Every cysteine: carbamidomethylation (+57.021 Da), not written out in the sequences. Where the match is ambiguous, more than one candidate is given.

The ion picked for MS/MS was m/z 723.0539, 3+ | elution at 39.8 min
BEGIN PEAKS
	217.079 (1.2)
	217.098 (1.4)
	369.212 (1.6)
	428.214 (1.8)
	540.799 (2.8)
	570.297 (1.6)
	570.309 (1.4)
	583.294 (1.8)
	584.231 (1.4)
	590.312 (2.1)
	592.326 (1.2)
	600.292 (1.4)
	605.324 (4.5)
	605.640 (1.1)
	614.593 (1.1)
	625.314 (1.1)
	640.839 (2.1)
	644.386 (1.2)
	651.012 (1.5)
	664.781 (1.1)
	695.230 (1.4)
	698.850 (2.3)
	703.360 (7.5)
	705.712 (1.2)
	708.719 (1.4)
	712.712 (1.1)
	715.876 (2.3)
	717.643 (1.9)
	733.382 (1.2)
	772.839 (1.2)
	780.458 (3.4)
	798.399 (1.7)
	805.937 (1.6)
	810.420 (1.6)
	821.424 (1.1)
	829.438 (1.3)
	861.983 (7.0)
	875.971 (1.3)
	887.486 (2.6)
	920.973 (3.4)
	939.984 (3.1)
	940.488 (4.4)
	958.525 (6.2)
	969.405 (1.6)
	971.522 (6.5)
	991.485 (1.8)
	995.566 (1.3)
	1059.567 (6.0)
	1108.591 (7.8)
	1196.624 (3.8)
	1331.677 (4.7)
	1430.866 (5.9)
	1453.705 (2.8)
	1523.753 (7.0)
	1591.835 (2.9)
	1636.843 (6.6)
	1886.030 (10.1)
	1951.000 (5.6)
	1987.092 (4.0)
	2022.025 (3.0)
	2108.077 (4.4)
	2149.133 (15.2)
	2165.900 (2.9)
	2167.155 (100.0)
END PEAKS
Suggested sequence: APIRDLFSAHTADQLIEAAK
How sure: 0.90
PTMs: none | Formula: C96H155N27O30 | Calculated mass: 2166.1433 Da | Intensity explained: 56% | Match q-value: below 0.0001 | Residues whose order the peaks leave open: A1-A9, D13-Q14, I16-E17, A18-K20
Ions assigned: 644.39 (y6) | 887.49 (y8) | 958.53 (y9) | 1059.57 (y10) | 1196.62 (y11) | 971.52 (b9) | 1108.59 (b10) | 605.32 (b11++) | 640.84 (b12++) | 1523.75 (b14) | 1636.84 (b15) | 939.98 (b17++) | 590.31 (y11-NH3++) | 810.42 (b15-NH3++) | 2167.16 (parent) | 428.21 (internal ADQL) | 940.49 (b17++ M+1)

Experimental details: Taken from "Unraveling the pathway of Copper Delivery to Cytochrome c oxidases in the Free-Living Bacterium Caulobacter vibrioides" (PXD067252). Biological source: Caulobacter vibrioides NA1000. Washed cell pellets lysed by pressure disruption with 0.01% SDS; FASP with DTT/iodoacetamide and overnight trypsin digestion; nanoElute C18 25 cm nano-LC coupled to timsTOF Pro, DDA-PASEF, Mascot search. Recorded for this sample: strain: NA1000; material: whole cells. Cleavage enzyme: trypsin. The measurements were made on timsTOF Pro.